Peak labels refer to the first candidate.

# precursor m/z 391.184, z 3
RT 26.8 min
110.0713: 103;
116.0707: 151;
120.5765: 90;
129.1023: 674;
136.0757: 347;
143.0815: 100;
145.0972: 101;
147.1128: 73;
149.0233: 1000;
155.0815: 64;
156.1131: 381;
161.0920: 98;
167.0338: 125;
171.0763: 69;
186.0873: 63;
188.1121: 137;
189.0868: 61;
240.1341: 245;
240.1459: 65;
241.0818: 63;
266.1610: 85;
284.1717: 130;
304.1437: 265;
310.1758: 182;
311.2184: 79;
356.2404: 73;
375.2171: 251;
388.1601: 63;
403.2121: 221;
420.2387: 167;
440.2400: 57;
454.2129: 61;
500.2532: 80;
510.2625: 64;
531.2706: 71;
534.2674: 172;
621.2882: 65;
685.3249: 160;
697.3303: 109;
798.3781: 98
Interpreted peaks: {"110.0713": "Imm-H", "129.1023": "y1-H2O", "136.0757": "Imm-Y", "147.1128": "y1", "161.0920": "a2", "171.0763": "b2-H2O", "189.0868": "b2", "266.1610": "y2-H2O", "284.1717": "y2", "534.2674": "y4", "697.3303": "y5", "798.3781": "y6"}
Top candidate: STANTYSYHK
Probability correct: 99%
Modifications: none
Calculated monoisotopic mass: 1170.5306 Da
Backbone bonds with an ion: 6 of 9
From protein: JmjC domain-containing protein 8 (JMJD8, Q96S16)
Protein positions: 98-107
Neutral mass: 1170.530 Da
Residues whose order the peaks leave open: S1-T2, A3-N4, S7-Y8

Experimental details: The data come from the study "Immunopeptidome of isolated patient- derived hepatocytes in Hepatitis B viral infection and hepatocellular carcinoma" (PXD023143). Species of origin: Homo sapiens. The sample: extract: HLA-I bound peptides (immunoprecipitation). These peptides were analyzed without prior protease digestion. Instrument used: Orbitrap Fusion Lumos. Fragmentation used: HCD.